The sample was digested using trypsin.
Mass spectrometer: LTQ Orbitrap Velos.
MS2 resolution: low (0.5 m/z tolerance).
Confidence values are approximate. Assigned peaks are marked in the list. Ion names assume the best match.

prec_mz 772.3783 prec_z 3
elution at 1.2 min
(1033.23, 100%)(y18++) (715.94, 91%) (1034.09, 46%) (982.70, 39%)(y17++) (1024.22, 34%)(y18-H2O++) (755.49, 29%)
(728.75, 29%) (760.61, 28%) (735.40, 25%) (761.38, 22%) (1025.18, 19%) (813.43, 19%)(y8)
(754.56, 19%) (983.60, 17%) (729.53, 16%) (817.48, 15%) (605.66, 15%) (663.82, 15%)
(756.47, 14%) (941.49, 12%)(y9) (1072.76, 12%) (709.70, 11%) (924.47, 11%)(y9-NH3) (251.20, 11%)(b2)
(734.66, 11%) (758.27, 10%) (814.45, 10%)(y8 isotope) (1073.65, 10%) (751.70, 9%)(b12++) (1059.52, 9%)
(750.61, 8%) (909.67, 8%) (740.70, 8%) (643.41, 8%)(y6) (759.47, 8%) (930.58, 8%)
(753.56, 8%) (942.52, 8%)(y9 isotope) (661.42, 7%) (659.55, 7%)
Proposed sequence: IHTFEEEIEFVQGLNHSTGK
Est. probability: 0.90
Other candidates: none found
Molecular formula: C103H155N27O34
Monoisotopic mass: 2314.1230 Da
Precursor error: -4.3 ppm
Bonds covered: 5 of 19
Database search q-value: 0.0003
Measured neutral mass: 2314.113 Da
Order not fixed by the main ion series: I1-H2, F4-V11, G13-L14, N15-K20